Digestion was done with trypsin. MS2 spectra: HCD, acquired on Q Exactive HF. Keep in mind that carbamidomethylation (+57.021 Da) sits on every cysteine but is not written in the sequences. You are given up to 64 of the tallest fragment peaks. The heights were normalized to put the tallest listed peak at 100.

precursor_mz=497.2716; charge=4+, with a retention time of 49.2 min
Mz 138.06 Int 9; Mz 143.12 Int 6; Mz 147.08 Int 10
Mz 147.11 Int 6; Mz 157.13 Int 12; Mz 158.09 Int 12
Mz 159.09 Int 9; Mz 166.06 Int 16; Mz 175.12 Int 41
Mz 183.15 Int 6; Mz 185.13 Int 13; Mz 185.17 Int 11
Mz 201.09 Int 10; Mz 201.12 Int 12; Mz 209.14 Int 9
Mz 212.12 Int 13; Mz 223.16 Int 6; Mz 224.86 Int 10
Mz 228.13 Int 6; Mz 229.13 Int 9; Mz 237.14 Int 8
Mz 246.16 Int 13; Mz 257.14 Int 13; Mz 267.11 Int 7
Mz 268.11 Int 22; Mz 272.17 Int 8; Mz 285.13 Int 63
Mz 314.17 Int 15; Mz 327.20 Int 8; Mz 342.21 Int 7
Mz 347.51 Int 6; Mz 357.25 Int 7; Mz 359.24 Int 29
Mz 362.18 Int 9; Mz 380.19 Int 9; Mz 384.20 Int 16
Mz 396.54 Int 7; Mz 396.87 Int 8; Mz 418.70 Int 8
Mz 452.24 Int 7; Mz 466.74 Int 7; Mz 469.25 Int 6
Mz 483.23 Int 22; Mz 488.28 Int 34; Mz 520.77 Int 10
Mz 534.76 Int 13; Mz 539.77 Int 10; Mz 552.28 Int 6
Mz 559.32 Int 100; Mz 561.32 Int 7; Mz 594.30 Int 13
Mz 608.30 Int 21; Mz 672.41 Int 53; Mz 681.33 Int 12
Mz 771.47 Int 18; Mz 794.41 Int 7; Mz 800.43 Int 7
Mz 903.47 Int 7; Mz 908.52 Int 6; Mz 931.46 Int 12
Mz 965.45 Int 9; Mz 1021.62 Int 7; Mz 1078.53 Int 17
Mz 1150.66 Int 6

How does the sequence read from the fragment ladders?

For precursor m/z 497.2716 and charge 4+: neutral mass 1985.057 Da.

y ions, from the C-terminus, starting at water plus a proton (19.018):
y1 175.12: +156.10 = R
y2 246.16: +71.04 = A
y3 359.24: +113.08 = L/I
y4 488.28: +129.04 = E
y5 559.32: +71.04 = A
y6 672.41: +113.09 = L/I
y7 771.47: +99.06 = V
y8 908.52: +137.05 = H
y9 1021.62: +113.10 = L/I
y10 1150.66: +129.04 = E
Difference between MH+ and the last y ion: 835.40 = a gap, not read here

b series, N-terminal residue first, counted from a proton (1.007):
b2 285.13: +284.12 = a gap (could be F + H, in either order)
b3 384.20: +99.07 = V
b? 965.45: +581.25 = a gap, not read here
b? 1078.53: +113.08 = L/I

Across the two ladders, b 384.20 to the complement of y 1150.66: 452.21 = a gap, not read here

Sequence with mass gaps: [284.12 Da]V[452.21 Da]ELHVLAELAR. Any L could be I.

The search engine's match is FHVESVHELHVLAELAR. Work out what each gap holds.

FH weighs 284.127, for the gap of 284.12.
ESVH weighs 452.202, for the gap of 452.21.
Calculated mass 1985.048 Da; observed 1985.057 Da.

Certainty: 99%
Peaks accounted for: [(175.12, "y1"), (246.16, "y2"), (359.24, "y3"), (488.28, "y4"), (559.32, "y5"), (672.41, "y6"), (771.47, "y7"), (908.52, "y8"), (1021.62, "y9"), (1150.66, "y10"), (285.13, "b2"), (384.20, "b3"), (418.70, "b7++"), (965.45, "b8"), (483.23, "b8++"), (1078.53, "b9"), (539.77, "b9++"), (608.30, "b10++"), (158.09, "y1-NH3"), (229.13, "y2-NH3"), (342.21, "y3-NH3"), (681.33, "b6-H2O"), (257.14, "a2"), (157.13, "internal LA-CO"), (185.13, "internal LA"), (201.09, "internal AE"), (209.14, "internal HV-CO"), (237.14, "internal HV"), (267.11, "internal HE"), (314.17, "internal LAE"), (362.18, "internal HEL-H2O"), (380.19, "internal HEL")]